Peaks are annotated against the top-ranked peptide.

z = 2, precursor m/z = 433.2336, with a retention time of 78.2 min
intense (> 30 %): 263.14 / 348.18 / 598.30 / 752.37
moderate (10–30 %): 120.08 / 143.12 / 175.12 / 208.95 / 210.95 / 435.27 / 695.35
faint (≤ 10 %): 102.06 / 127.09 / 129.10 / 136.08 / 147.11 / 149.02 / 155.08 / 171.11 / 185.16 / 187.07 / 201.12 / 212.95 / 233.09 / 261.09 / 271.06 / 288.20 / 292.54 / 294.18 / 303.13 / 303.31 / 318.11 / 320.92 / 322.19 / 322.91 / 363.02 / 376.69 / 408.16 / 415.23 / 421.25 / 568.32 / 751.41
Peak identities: 175.12 y1; 288.20 y2; 435.27 y3; 598.30 y4; 695.35 y5; 348.18 y5++; 752.37 y6; 376.69 y6++; 171.11 b2; 143.12 a2; 127.09 internal GP-CO; 155.08 internal GP; 233.09 internal PM[+31.9898]-CO; 261.09 internal PM[+31.9898]; 318.11 internal GPM[+31.9898]; 408.16 internal PM[+31.9898]F; 120.08 immonium F
Plausible peptides:
  LGPM[+31.9898]FLR (prob. 0.90)
Modifications: dioxidation on M4
Monoisotopic mass: 864.4528 Da
Bond coverage: 6 of 6
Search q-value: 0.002
Observed mass: 864.453 Da
Order not shown by the fragments: none

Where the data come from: Protein digestion was performed with trypsin. Instrument used: Q Exactive HF.